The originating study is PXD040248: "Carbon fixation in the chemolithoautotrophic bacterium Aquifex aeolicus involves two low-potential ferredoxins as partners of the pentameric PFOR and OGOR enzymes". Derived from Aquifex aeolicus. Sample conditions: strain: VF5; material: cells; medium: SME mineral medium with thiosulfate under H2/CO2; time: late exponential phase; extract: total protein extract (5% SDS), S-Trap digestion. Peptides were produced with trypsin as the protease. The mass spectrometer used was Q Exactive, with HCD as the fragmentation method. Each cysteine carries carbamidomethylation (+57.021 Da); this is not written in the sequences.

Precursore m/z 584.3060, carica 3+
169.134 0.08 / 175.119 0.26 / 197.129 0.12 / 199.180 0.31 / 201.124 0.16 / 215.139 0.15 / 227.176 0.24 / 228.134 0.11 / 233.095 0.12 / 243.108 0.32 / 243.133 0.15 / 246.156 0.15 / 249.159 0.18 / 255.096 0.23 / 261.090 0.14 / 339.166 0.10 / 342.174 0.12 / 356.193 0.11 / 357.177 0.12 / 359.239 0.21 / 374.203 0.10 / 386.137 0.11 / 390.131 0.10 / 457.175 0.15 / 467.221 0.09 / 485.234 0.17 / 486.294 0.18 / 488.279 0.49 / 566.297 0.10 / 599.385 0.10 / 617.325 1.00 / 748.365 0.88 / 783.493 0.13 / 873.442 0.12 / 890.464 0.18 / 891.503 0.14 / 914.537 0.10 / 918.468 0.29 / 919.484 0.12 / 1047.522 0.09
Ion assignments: y1+ +R at 175.119 | y2+ +A at 246.156 | y3+ +I at 359.239 | y4+ +E at 488.279 | y5+ +E at 617.325 | y6+ +M at 748.365 | y8+ +GL at 918.468 | y9+ +E at 1047.522 | b2+ +LL at 227.176 | b8+ at 890.464 | b8-NH3+ at 873.442 | a2+ at 199.180 | int EI-CO at 215.139 | int LN at 228.134 | int ME-CO at 233.095 | int EI at 243.133 | int ME at 261.090 | int MEE at 390.131
Potential peptides:
1. LLLNSYEGLMEEIAR: almost certain, 99%
Modified residues: none | Chemical formula: C77H127N19O25S | Theoretical neutral mass: 1749.8971 Da | Mass error: -0.5 ppm | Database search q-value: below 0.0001 | Precursor neutral mass: 1749.896 Da